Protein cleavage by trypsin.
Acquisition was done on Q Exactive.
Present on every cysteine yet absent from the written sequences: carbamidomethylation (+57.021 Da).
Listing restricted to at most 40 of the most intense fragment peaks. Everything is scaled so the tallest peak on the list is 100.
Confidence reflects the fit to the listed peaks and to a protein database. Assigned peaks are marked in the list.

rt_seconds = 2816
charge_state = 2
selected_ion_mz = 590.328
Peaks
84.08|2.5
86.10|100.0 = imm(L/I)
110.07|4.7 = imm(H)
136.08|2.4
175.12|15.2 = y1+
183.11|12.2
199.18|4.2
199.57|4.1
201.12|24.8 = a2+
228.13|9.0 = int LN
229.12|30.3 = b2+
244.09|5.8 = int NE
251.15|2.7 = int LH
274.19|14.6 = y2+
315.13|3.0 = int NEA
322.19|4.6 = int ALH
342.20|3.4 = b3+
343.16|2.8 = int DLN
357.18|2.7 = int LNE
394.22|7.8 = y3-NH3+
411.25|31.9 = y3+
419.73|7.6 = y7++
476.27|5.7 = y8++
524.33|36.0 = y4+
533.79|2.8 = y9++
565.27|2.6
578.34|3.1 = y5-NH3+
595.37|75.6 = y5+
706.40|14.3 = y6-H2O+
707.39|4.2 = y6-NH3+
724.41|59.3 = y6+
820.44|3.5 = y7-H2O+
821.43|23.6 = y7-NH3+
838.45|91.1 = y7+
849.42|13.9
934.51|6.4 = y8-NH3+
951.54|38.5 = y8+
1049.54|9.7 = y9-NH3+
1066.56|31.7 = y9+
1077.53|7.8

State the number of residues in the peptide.
The peptide is 10 residues long.

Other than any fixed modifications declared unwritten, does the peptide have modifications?
The answer is no.

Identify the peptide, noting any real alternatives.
{"LDLNEALHVR": "99%"}

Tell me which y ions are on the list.
y1, y2, y3, y4, y5, y6, y7, y8 and y9.

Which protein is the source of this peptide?
Large ribosomal subunit protein bL25 (rplY, A0A0B7GS07, Treponema phagedenis), residues 150 to 159.

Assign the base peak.
The peak at m/z 86.10 comes from imm(L/I), that is, the immonium ion of leucine or isoleucine.

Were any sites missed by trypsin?
Missed cleavages: none.